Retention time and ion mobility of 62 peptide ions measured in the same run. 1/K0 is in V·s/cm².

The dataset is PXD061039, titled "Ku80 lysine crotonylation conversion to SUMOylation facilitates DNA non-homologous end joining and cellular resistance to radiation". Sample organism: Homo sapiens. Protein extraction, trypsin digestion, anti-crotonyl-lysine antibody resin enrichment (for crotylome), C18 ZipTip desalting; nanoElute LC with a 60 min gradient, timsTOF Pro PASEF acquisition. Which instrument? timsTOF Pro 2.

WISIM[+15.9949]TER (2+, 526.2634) RT 32.5 min; 1/K0 = 0.865
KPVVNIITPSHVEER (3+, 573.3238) RT 25.4 min; 1/K0 = 0.897
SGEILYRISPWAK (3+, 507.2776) RT 39.6 min; 1/K0 = 0.803
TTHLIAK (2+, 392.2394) RT 11.3 min; 1/K0 = 0.770
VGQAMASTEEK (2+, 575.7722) RT 12.0 min; 1/K0 = 0.893
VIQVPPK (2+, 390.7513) RT 21.6 min; 1/K0 = 0.804
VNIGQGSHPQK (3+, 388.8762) RT 10.9 min; 1/K0 = 0.719
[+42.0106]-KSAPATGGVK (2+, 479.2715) RT 12.4 min; 1/K0 = 0.839
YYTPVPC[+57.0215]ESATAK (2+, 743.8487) RT 26.0 min; 1/K0 = 1.012
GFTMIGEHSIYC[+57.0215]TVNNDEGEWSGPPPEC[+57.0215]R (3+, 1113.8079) RT 43.2 min; 1/K0 = 1.070
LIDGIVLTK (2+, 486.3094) RT 39.6 min; 1/K0 = 0.836
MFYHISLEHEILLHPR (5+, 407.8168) RT 39.3 min; 1/K0 = 0.787
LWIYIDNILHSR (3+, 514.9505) RT 53.9 min; 1/K0 = 0.848
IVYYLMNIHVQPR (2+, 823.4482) RT 43.5 min; 1/K0 = 1.126
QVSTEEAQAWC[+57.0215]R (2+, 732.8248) RT 24.0 min; 1/K0 = 0.982
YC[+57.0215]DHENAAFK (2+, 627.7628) RT 13.0 min; 1/K0 = 0.921
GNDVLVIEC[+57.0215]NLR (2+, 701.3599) RT 40.4 min; 1/K0 = 0.991
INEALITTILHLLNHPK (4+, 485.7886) RT 59.5 min; 1/K0 = 0.788
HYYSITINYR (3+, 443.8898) RT 30.4 min; 1/K0 = 0.799
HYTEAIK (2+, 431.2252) RT 11.1 min; 1/K0 = 0.850
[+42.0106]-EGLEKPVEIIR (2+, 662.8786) RT 42.6 min; 1/K0 = 0.984
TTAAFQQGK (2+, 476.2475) RT 12.6 min; 1/K0 = 0.812
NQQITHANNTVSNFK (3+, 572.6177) RT 17.1 min; 1/K0 = 0.825
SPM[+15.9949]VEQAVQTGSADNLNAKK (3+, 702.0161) RT 25.7 min; 1/K0 = 0.902
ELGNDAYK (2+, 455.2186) RT 14.3 min; 1/K0 = 0.815
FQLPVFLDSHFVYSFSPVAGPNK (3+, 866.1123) RT 59.1 min; 1/K0 = 1.012
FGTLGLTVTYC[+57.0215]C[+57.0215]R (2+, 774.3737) RT 43.1 min; 1/K0 = 1.050
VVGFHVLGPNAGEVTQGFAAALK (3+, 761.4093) RT 51.0 min; 1/K0 = 0.958
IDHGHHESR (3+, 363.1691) RT 0.5 min; 1/K0 = 0.718
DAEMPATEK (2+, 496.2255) RT 14.0 min; 1/K0 = 0.839
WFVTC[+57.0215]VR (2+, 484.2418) RT 37.3 min; 1/K0 = 0.851
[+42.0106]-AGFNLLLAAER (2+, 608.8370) RT 43.9 min; 1/K0 = 0.925
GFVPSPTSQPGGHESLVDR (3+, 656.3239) RT 29.7 min; 1/K0 = 0.859
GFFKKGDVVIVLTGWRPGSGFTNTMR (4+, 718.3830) RT 48.1 min; 1/K0 = 0.978
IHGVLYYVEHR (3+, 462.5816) RT 31.0 min; 1/K0 = 0.788
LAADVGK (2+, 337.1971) RT 12.8 min; 1/K0 = 0.734
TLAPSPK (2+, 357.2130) RT 15.7 min; 1/K0 = 0.799
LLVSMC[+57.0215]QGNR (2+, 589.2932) RT 28.5 min; 1/K0 = 0.900
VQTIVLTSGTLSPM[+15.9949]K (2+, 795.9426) RT 46.4 min; 1/K0 = 1.115
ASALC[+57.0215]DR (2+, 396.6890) RT 11.5 min; 1/K0 = 0.761
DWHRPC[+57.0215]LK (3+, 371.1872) RT 17.4 min; 1/K0 = 0.710
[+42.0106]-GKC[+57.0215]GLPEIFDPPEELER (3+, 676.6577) RT 41.5 min; 1/K0 = 0.942
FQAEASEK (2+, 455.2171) RT 11.5 min; 1/K0 = 0.814
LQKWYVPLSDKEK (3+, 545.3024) RT 34.6 min; 1/K0 = 0.866
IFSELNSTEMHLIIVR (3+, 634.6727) RT 49.2 min; 1/K0 = 0.906
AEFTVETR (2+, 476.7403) RT 22.5 min; 1/K0 = 0.831
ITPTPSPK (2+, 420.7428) RT 17.7 min; 1/K0 = 0.807
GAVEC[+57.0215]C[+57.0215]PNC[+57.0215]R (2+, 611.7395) RT 11.3 min; 1/K0 = 0.884
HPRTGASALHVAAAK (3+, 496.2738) RT 16.8 min; 1/K0 = 0.851
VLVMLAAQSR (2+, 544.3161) RT 36.4 min; 1/K0 = 0.889
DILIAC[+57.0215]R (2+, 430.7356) RT 30.3 min; 1/K0 = 0.803
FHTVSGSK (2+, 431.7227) RT 10.4 min; 1/K0 = 0.793
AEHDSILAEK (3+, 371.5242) RT 16.0 min; 1/K0 = 0.740
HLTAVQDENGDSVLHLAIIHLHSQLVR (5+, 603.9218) RT 46.3 min; 1/K0 = 0.908
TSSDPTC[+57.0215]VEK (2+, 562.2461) RT 11.6 min; 1/K0 = 0.849
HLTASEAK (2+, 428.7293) RT 9.5 min; 1/K0 = 0.832
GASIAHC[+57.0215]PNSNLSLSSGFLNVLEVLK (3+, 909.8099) RT 59.0 min; 1/K0 = 1.060
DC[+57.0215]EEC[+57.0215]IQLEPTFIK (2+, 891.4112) RT 46.8 min; 1/K0 = 1.106
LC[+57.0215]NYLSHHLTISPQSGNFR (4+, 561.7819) RT 32.9 min; 1/K0 = 0.899
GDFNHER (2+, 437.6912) RT 9.8 min; 1/K0 = 0.783
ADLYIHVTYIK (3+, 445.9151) RT 37.2 min; 1/K0 = 0.838
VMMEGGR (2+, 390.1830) RT 13.4 min; 1/K0 = 0.739